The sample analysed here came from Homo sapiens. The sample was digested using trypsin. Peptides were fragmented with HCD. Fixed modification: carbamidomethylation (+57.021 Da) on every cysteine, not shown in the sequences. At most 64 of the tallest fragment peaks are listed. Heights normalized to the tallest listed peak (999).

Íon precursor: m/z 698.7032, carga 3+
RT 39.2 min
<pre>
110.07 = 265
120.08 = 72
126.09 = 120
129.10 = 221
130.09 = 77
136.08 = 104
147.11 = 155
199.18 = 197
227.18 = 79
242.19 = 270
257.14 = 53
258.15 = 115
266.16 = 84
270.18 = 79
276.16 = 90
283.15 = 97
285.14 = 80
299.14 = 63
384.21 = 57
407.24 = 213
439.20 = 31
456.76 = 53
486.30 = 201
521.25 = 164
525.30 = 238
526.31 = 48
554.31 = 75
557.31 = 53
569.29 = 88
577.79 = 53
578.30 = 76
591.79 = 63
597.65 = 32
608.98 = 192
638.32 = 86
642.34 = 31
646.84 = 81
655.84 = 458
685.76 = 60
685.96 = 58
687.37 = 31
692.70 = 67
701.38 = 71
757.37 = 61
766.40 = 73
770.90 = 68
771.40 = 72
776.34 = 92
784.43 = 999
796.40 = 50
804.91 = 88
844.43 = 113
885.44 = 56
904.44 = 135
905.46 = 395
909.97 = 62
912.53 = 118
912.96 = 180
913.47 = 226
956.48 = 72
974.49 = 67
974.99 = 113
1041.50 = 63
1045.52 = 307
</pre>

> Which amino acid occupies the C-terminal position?
That is lysine (K).

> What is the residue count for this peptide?
17 residues long.

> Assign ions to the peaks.
147.11 = y1 +K, 276.16 = y2 +E, 486.30 = y4 +PL, 687.37 = y6 +SN, 784.43 = y7 +P, 912.53 = y8 +K, 456.76 = y8²⁺, 525.30 = y9²⁺ +H, 646.84 = y11²⁺ +QD, 770.90 = y13²⁺ +FT, 844.43 = y14²⁺ +F, 912.96 = y15²⁺ +H, 608.98 = y15³⁺, 270.18 = b2 +[Acetyl]-KV, 407.24 = b3 +H, 554.31 = b4 +F, 701.38 = b5 +F, 1045.52 = b8 +TQD, 591.79 = b9²⁺ +H, 655.84 = b10²⁺ +K, 804.91 = b13²⁺ +PSN, 909.97 = b15²⁺ +PL, 974.49 = b16²⁺ +E, 129.10 = y1-H2O, 130.09 = y1-NH3, 258.15 = y2-H2O, 384.21 = y7-NH3²⁺, 638.32 = y11-NH3²⁺, 913.47 = b7-NH3, 796.40 = b13-NH3²⁺, 242.19 = a2, 692.70 = precursor-H2O³⁺, 257.14 = internal-HF-CO, 266.16 = internal-HK, 285.14 = internal-HF, 299.14 = internal-PSN, 110.07 = immonium H, 120.08 = immonium F, 771.40 = y13²⁺+i, 974.99 = b16²⁺+i

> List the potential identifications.
[Acetyl]-KVHFFTQDHKPSNPLEK [0.95]